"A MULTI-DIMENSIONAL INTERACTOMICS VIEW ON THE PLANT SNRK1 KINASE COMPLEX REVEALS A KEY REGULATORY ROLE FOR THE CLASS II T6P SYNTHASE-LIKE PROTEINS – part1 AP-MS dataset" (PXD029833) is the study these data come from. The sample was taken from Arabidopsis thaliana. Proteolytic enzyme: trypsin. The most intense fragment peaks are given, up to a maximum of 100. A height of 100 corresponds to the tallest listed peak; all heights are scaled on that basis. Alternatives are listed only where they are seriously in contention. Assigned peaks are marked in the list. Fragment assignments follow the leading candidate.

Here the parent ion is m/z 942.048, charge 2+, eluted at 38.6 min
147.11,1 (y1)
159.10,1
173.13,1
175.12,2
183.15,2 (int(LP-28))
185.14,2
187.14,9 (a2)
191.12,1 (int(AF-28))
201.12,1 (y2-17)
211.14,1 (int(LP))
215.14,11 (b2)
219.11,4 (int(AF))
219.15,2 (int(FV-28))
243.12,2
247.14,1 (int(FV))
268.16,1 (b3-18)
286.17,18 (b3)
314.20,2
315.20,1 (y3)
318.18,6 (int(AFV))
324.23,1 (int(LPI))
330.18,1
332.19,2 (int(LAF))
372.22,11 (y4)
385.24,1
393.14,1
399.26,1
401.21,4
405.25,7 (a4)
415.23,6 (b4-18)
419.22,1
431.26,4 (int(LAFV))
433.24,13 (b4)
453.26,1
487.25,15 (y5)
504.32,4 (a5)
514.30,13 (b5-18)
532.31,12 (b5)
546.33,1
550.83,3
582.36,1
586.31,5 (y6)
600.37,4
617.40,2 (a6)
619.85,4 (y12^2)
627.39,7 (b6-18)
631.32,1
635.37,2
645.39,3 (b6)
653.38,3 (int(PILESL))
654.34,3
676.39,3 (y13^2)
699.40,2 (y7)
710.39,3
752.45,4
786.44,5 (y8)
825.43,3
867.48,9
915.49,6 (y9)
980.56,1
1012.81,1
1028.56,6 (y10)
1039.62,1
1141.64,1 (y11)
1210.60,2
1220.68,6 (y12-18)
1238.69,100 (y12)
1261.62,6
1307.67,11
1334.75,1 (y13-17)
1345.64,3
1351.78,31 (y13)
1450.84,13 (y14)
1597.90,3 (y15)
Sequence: TLAFVLPILESLVN(+0.98)GPAK [0.99]
Chemical formula: C89H147N19O25; Monoisotopic mass: 1882.0816 Da; Cleavages seen: 15 of 17; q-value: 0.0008; Observed mass: 1882.081 Da